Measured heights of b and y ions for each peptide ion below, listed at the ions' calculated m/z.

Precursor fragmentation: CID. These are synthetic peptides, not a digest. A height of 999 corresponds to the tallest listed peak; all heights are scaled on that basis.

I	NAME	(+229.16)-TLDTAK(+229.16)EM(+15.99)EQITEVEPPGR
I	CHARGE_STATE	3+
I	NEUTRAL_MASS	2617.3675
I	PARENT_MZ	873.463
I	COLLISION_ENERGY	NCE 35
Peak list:
> (426.246, 785) [y4]
> (559.329, 357) [b3]
> (609.361, 143) [b7²⁺]
> (654.357, 143) [y6]
> (747.400, 143) [b9²⁺]
> (811.429, 214) [b10²⁺]
> (884.447, 143) [y8]
> (918.495, 71) [b12²⁺]
> (983.016, 143) [b13²⁺]
> (997.531, 71) [y9]
> (1030.530, 285) [y16²⁺]
> (1032.550, 214) [b14²⁺]
> (1088.044, 71) [y17²⁺]
> (1088.672, 143) [b6]
> (1097.072, 999) [b15²⁺]
> (1125.590, 71) [y10]

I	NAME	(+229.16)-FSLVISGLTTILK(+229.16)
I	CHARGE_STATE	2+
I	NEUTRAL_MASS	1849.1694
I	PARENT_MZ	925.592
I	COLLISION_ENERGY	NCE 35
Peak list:
> (376.276, 641) [y1]
> (377.239, 226) [b1]
> (464.271, 170) [b2]
> (487.826, 19) [y7²⁺]
> (489.360, 471) [y2]
> (577.355, 641) [b3]
> (587.884, 38) [y9²⁺]
> (602.444, 245) [y3]
> (637.418, 75) [y10²⁺]
> (676.423, 999) [b4]
> (703.492, 415) [y4]
> (789.507, 829) [b5]
> (804.539, 415) [y5]
> (876.539, 490) [b6]
> (917.623, 94) [y6]
> (933.561, 113) [b7]
> (974.645, 584) [y7]
> (1046.645, 358) [b8]
> (1061.677, 999) [y8]
> (1147.692, 189) [b9]
> (1174.761, 867) [y9]
> (1248.740, 151) [b10]
> (1273.829, 509) [y10]
> (1361.824, 151) [b11]
> (1386.913, 151) [y11]
> (1473.945, 320) [y12]
> (1474.908, 358) [b12]

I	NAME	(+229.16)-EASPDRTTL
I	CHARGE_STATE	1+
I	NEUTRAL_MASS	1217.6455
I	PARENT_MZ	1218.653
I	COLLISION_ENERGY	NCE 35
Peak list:
> (359.213, 10) [b1]
> (430.250, 50) [b2]
> (490.298, 480) [y4]
> (517.282, 150) [b3]
> (605.325, 10) [y5]
> (702.378, 100) [y6]
> (729.362, 320) [b5]
> (789.410, 40) [y7]
> (860.447, 999) [y8]
> (885.463, 180) [b6]
> (986.510, 70) [b7]
> (1087.558, 100) [b8]

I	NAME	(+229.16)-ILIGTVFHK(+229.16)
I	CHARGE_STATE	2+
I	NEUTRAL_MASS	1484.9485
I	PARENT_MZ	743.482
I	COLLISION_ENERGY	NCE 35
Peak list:
> (343.254, 470) [b1]
> (376.276, 500) [y1]
> (430.763, 10) [y5²⁺]
> (456.338, 759) [b2]
> (459.274, 20) [y6²⁺]
> (513.335, 420) [y2]
> (515.816, 30) [y7²⁺]
> (555.847, 10) [b8²⁺]
> (569.422, 649) [b3]
> (572.358, 100) [y8²⁺]
> (626.444, 200) [b4]
> (660.403, 579) [y3]
> (727.492, 210) [b5]
> (759.471, 170) [y4]
> (826.560, 300) [b6]
> (860.519, 180) [y5]
> (917.541, 999) [y6]
> (973.628, 340) [b7]
> (1030.625, 470) [y7]
> (1110.687, 220) [b8]
> (1143.709, 589) [y8]

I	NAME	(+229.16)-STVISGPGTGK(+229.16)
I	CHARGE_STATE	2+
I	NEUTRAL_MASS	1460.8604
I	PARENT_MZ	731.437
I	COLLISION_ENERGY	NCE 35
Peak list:
> (317.202, 139) [b1]
> (344.713, 51) [y5²⁺]
> (373.224, 25) [y6²⁺]
> (376.276, 177) [y1]
> (416.740, 25) [y7²⁺]
> (418.250, 215) [b2]
> (433.297, 253) [y2]
> (473.282, 190) [y8²⁺]
> (517.318, 696) [b3]
> (534.345, 101) [y3]
> (573.340, 101) [y10²⁺]
> (591.366, 63) [y4]
> (630.402, 835) [b4]
> (688.419, 734) [y5]
> (717.434, 519) [b5]
> (745.441, 506) [y6]
> (774.456, 316) [b6]
> (832.473, 999) [y7]
> (871.509, 38) [b7]
> (928.530, 89) [b8]
> (945.557, 670) [y8]
> (1029.578, 101) [b9]
> (1044.625, 152) [y9]
> (1086.599, 89) [b10]
> (1145.673, 126) [y10]

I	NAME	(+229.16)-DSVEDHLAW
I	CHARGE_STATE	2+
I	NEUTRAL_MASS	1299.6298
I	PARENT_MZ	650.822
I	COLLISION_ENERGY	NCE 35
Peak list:
> (205.097, 20) [y1]
> (345.197, 20) [b1]
> (432.229, 20) [b2]
> (456.717, 769) [b6²⁺]
> (513.259, 869) [b7²⁺]
> (526.277, 50) [y4]
> (531.298, 30) [b3]
> (548.777, 999) [b8²⁺]
> (641.304, 230) [y5]
> (660.340, 50) [b4]
> (770.347, 10) [y6]
> (775.367, 130) [b5]
> (912.426, 100) [b6]
> (956.447, 10) [y8]
> (1025.510, 20) [b7]

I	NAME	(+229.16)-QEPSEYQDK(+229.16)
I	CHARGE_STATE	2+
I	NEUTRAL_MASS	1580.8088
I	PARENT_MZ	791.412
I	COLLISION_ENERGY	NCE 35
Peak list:
> (358.229, 270) [b1]
> (376.276, 609) [y1]
> (487.271, 619) [b2]
> (491.303, 80) [y2]
> (548.280, 40) [y7²⁺]
> (584.324, 30) [b3]
> (612.801, 40) [y8²⁺]
> (619.361, 100) [y3]
> (671.356, 60) [b4]
> (800.399, 130) [b5]
> (911.467, 40) [y5]
> (963.462, 80) [b6]
> (998.499, 40) [y6]
> (1091.521, 90) [b7]
> (1095.552, 999) [y7]
> (1206.548, 739) [b8]
> (1224.595, 230) [y8]

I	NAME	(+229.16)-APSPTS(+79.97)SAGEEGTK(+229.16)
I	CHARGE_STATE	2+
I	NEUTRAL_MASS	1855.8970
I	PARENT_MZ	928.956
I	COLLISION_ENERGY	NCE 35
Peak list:
> (301.207, 490) [b1]
> (376.276, 380) [y1]
> (398.260, 30) [b2]
> (460.748, 30) [y7²⁺]
> (477.323, 70) [y2]
> (485.292, 450) [b3]
> (534.345, 569) [y3]
> (582.345, 70) [b4]
> (587.763, 70) [y9²⁺]
> (638.287, 110) [y10²⁺]
> (663.387, 370) [y4]
> (683.393, 210) [b5]
> (686.813, 130) [y11²⁺]
> (730.329, 180) [y12²⁺]
> (778.856, 340) [y13²⁺]
> (792.430, 180) [y5]
> (849.452, 999) [y6]
> (850.391, 539) [b6]
> (920.489, 380) [y7]
> (1007.521, 949) [y8]
> (1008.460, 430) [b8]
> (1065.482, 60) [b9]
> (1174.519, 60) [y9]
> (1194.524, 160) [b10]
> (1275.567, 110) [y10]
> (1323.567, 190) [b11]
> (1372.620, 240) [y11]
> (1380.588, 20) [b12]
> (1459.651, 300) [y12]
> (1481.636, 30) [b13]
> (1556.704, 490) [y13]

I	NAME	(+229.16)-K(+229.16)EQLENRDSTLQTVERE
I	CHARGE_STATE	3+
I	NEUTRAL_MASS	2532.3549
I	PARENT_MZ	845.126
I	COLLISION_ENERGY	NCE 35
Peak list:
> (294.218, 42) [b1²⁺]
> (304.162, 106) [y2]
> (358.739, 64) [b2²⁺]
> (422.768, 64) [b3²⁺]
> (433.204, 42) [y3]
> (479.310, 21) [b4²⁺]
> (532.273, 21) [y4]
> (543.832, 170) [b5²⁺]
> (587.428, 170) [b1]
> (600.853, 106) [b6²⁺]
> (633.320, 85) [y5]
> (667.339, 42) [y11²⁺]
> (678.904, 234) [b7²⁺]
> (716.471, 489) [b2]
> (724.360, 999) [y12²⁺]
> (736.417, 977) [b8²⁺]
> (761.379, 340) [y6]
> (779.933, 85) [b9²⁺]
> (788.882, 170) [y13²⁺]
> (830.457, 383) [b10²⁺]
> (874.463, 106) [y7]
> (886.999, 149) [b11²⁺]
> (909.453, 255) [y15²⁺]
> (951.028, 276) [b12²⁺]
> (957.613, 149) [b4]
> (973.974, 64) [y16²⁺]
> (975.511, 191) [y8]
> (1001.552, 128) [b13²⁺]
> (1062.543, 595) [y9]
> (1086.656, 531) [b5]
> (1115.608, 616) [b15²⁺]
> (1177.570, 149) [y10]
> (1193.658, 42) [b16²⁺]
> (1200.699, 42) [b6]
> (1333.671, 21) [y11]

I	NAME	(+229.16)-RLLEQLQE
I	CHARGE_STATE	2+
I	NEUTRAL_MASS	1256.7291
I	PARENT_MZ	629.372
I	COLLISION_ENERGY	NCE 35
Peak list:
> (276.119, 20) [y2]
> (371.245, 120) [b4²⁺]
> (386.271, 40) [b1]
> (435.274, 230) [b5²⁺]
> (491.816, 230) [b6²⁺]
> (499.355, 40) [b2]
> (517.262, 20) [y4]
> (555.845, 999) [b7²⁺]
> (612.439, 80) [b3]
> (741.482, 130) [b4]
> (869.541, 110) [b5]
> (982.625, 160) [b6]
> (1110.683, 20) [b7]

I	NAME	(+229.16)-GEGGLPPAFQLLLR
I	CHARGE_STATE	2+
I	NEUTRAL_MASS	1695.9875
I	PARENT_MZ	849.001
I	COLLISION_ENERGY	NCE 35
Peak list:
> (287.192, 30) [b1]
> (288.203, 20) [y2]
> (401.287, 20) [y3]
> (416.234, 130) [b2]
> (430.771, 20) [y7²⁺]
> (473.256, 80) [b3]
> (514.371, 30) [y4]
> (530.277, 350) [b4]
> (642.430, 40) [y5]
> (643.361, 909) [b5]
> (705.909, 10) [y13²⁺]
> (740.414, 50) [b6]
> (789.498, 40) [y6]
> (860.535, 30) [y7]
> (908.504, 90) [b8]
> (957.588, 90) [y8]
> (1054.641, 999) [y9]
> (1055.572, 689) [b9]
> (1167.725, 40) [y10]
> (1183.631, 50) [b10]
> (1224.746, 40) [y11]
> (1281.768, 160) [y12]
> (1296.715, 40) [b11]
> (1409.799, 50) [b12]
> (1410.810, 60) [y13]
> (1522.883, 80) [b13]

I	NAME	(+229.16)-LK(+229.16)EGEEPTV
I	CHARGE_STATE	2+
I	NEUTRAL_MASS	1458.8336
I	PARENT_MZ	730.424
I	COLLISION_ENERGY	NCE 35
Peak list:
> (316.187, 80) [y3]
> (343.254, 30) [b1]
> (443.792, 40) [b4²⁺]
> (445.229, 10) [y4]
> (508.313, 260) [b5²⁺]
> (559.301, 150) [y8²⁺]
> (572.834, 999) [b6²⁺]
> (574.272, 110) [y5]
> (621.361, 250) [b7²⁺]
> (631.293, 10) [y6]
> (671.885, 430) [b8²⁺]
> (700.512, 50) [b2]
> (829.555, 40) [b3]
> (886.576, 20) [b4]
> (1015.619, 90) [b5]
> (1117.594, 60) [y8]
> (1144.661, 280) [b6]

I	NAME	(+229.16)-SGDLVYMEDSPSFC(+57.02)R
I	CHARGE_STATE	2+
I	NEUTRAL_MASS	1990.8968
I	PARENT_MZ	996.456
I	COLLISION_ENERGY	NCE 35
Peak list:
> (317.202, 20) [b1]
> (374.224, 20) [b2]
> (434.685, 20) [y7²⁺]
> (482.218, 10) [y3]
> (489.251, 408) [b3]
> (564.726, 10) [y9²⁺]
> (569.250, 20) [y4]
> (602.335, 204) [b4]
> (646.258, 41) [y10²⁺]
> (666.303, 102) [y5]
> (695.792, 20) [y11²⁺]
> (701.403, 296) [b5]
> (752.334, 31) [y12²⁺]
> (753.335, 999) [y6]
> (809.847, 31) [y13²⁺]
> (838.358, 31) [y14²⁺]
> (864.466, 224) [b6]
> (868.362, 163) [y7]
> (1124.550, 92) [b8]
> (1128.445, 112) [y9]
> (1239.576, 795) [b9]
> (1291.508, 245) [y10]
> (1326.609, 102) [b10]
> (1390.577, 82) [y11]
> (1423.661, 10) [b11]
> (1503.661, 275) [y12]
> (1510.693, 20) [b12]
> (1618.688, 31) [y13]
> (1675.709, 31) [y14]
> (1817.792, 41) [b14]

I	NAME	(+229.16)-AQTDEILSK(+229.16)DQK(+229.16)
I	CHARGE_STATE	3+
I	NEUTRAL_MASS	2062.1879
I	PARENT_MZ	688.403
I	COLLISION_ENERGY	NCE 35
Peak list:
> (301.207, 85) [b1]
> (376.276, 102) [y1]
> (429.266, 68) [b2]
> (488.813, 119) [y4²⁺]
> (504.334, 796) [y2]
> (530.314, 68) [b3]
> (532.329, 237) [y5²⁺]
> (588.871, 237) [y6²⁺]
> (619.361, 152) [y3]
> (645.341, 711) [b4]
> (709.935, 542) [y8²⁺]
> (722.924, 169) [b9²⁺]
> (767.448, 102) [y9²⁺]
> (774.383, 220) [b5]
> (780.438, 999) [b10²⁺]
> (817.972, 169) [y10²⁺]
> (844.467, 152) [b11²⁺]
> (882.001, 203) [y11²⁺]
> (887.467, 135) [b6]
> (976.619, 17) [y4]
> (1000.551, 102) [b7]
> (1063.651, 68) [y5]
> (1087.583, 34) [b8]
> (1176.735, 34) [y6]
> (1559.868, 17) [b10]
> (1634.937, 17) [y10]